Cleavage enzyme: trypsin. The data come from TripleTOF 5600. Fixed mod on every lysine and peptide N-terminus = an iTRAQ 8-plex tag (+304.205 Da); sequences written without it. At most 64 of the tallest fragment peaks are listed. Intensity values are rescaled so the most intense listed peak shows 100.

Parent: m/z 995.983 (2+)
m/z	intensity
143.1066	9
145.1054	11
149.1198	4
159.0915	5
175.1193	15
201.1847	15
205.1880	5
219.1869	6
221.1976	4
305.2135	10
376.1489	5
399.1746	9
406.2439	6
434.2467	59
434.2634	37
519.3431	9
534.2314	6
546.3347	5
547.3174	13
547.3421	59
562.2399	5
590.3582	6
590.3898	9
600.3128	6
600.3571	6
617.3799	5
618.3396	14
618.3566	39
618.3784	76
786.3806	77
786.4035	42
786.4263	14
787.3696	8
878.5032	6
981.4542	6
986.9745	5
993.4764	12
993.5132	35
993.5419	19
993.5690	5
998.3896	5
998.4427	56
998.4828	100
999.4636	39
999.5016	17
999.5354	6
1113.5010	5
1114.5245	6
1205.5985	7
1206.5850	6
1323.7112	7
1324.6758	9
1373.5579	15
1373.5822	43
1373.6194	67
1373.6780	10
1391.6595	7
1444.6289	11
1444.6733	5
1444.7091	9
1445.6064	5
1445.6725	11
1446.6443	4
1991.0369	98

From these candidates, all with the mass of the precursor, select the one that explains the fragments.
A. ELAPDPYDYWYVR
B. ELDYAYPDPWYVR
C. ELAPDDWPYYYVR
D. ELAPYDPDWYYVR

D, namely ELAPYDPDWYYVR. Looking at matched b and y ions, we get 8 for A, 4 for B, 8 for C and 14 for D.

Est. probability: 0.99
Annotation: {"y1": 175.1193, "y4": 600.3128, "y5": 786.4035, "y7": 998.4828, "y8": 1113.5010, "y10": 1373.6194, "y11": 1444.6733, "b1": 434.2634, "b2": 547.3421, "b3": 618.3784, "b5": 878.5032, "b6": 993.5132, "b8": 1205.5985, "b9": 1391.6595, "y7-NH3": 981.4542, "b3-H2O": 600.3571, "b9-H2O": 1373.6780, "a2": 519.3431, "a3": 590.3898, "p-H2O 2+": 986.9745, "PYD internal": 376.1489, "Imm-W": 159.0915, "intact tag": 305.2135}